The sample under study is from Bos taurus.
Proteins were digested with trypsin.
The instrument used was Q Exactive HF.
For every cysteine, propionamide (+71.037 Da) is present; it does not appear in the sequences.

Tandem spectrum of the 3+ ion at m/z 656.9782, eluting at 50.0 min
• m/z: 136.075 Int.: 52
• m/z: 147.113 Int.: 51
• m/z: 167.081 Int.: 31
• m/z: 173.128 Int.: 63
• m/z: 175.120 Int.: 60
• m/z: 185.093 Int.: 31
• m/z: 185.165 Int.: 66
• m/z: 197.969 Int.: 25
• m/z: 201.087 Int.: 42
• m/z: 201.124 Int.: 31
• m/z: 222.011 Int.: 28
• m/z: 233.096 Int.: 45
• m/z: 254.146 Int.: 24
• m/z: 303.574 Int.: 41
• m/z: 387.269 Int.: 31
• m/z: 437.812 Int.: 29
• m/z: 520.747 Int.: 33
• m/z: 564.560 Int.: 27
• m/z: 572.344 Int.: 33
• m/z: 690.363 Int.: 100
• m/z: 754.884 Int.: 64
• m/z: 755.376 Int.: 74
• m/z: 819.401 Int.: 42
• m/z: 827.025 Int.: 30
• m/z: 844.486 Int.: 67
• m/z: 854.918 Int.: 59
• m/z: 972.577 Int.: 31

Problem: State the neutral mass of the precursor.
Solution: 1967.913 Da, from (m/z − 1.00728) × 3.

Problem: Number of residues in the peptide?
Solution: Length: 16 residues.

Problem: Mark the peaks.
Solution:
m/z 175.12: y1 +R
m/z 387.27: y3 +LV
m/z 844.49: y7
m/z 972.58: y8 +K
m/z 690.36: y11 2+ +YDE
m/z 754.88: y12 2+ +E
m/z 819.40: y13 2+ +E
m/z 854.92: y14 2+ +A
m/z 233.10: a2
m/z 201.09: int AE
m/z 136.08: immonium Y

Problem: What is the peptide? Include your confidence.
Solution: EMAEEYDEKTNELLVR 0.99